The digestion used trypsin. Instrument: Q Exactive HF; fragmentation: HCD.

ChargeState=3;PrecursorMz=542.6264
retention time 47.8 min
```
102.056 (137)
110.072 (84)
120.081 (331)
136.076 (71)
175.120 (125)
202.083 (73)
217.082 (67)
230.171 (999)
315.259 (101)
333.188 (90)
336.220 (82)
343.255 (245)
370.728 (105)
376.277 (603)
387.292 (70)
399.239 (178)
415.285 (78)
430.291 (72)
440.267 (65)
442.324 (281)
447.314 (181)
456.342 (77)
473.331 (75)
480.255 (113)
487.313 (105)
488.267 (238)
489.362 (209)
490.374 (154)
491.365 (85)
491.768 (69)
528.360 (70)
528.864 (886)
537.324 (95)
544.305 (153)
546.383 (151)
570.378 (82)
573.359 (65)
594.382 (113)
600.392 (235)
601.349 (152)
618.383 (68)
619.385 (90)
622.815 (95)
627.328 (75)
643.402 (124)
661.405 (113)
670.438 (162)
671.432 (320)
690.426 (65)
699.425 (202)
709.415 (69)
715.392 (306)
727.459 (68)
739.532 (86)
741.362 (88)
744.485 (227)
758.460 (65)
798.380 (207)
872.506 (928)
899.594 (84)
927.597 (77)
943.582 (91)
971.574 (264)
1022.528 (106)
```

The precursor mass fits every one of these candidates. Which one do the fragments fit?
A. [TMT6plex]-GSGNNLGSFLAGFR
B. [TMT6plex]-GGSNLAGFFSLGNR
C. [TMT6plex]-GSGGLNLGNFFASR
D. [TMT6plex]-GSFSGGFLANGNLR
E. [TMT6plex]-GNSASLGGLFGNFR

C, peptide [TMT6plex]-GSGGLNLGNFFASR.

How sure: confident, 99%
Peak identities: 120.081 [immonium F], 175.120 [y1], 230.171 [intact tag], 333.188 [y3], 480.255 [y4], 488.267 [b4], 573.359 [a5], 601.349 [b5], 627.328 [y5], 715.392 [b6], 741.362 [y6], 798.380 [y7]